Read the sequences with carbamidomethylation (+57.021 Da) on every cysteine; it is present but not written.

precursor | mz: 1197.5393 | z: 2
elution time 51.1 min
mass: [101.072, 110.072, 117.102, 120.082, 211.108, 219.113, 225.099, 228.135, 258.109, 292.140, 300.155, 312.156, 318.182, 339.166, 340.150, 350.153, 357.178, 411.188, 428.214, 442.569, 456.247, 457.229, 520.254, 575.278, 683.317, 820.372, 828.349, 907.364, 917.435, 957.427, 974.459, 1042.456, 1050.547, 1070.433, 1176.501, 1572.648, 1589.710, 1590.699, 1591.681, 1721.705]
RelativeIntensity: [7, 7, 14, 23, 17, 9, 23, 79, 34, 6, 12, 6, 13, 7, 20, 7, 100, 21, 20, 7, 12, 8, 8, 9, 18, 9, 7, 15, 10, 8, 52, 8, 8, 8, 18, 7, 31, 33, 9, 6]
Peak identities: [(520.254, "y5"), (683.317, "y6"), (820.372, "y7"), (917.435, "y8"), (974.459, "y9"), (1176.501, "y11"), (1589.710, "y15"), (228.135, "b2"), (357.178, "b3"), (456.247, "b4"), (957.427, "y9-NH3"), (1572.648, "y15-NH3"), (211.108, "b2-NH3"), (339.166, "b3-H2O"), (340.150, "b3-NH3"), (219.113, "internal-AF"), (258.109, "internal-QE"), (292.140, "internal-GPH"), (300.155, "internal-EVA"), (318.182, "internal-VAF"), (350.153, "internal-AFM"), (428.214, "internal-QEVA"), (101.072, "imm Q"), (110.072, "imm H"), (120.082, "imm F")]
What it could be: {"VQEVAFMPMNASDGPHYGANMK": "90%"}
PTMs: none
Share of listed intensity explained: 75%
Bonds covered: 10 of 21
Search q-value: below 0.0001
Neutral mass: 2393.064 Da

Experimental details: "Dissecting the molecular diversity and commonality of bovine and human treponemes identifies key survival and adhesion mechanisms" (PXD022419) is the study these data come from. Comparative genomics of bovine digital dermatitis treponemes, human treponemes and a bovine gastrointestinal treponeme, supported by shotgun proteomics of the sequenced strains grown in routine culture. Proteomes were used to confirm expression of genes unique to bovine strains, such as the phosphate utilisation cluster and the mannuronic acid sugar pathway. Sample details: material: cell pellet. Enzymatic digestion was performed using trypsin. The experiment used Q Exactive as its mass spectrometer.